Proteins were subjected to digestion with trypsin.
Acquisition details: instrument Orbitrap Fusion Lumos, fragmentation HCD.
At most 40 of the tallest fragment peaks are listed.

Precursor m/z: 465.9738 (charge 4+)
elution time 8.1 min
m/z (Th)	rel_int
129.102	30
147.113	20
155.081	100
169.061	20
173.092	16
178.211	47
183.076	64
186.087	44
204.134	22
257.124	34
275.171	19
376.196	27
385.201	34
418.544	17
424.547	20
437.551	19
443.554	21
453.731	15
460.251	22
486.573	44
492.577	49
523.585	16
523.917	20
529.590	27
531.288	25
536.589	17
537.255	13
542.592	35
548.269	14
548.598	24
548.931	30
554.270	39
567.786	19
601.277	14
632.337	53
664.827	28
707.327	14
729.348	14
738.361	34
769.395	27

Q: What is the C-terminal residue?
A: That is lysine (K).

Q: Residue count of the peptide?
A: Peptide length = 18 residues.

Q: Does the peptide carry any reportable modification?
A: None to report.

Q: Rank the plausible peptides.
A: EAGQFGHDIHHTAGQAGK, very strong

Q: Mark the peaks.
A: 129.102 is y1-H2O, 147.113 is y1, 173.092 is a2, 183.076 is b2-H2O, 186.087 is int. GQ, 204.134 is y2, 257.124 is int. AGQ, 275.171 is y3, 376.196 is y8-H2O++, 385.201 is y8++, 424.547 is y12+++, 443.554 is y13+++, 453.731 is y9++, 460.251 is y5, 492.577 is y14+++, 531.288 is y6, 554.270 is y16+++, 567.786 is y11++, 632.337 is y7, 664.827 is y13++, 729.348 is y14-H2O++, 738.361 is y14++, 769.395 is y8

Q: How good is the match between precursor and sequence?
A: The computed m/z is 465.9739; the error is therefore -0.1 ppm.

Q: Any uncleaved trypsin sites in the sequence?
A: Zero.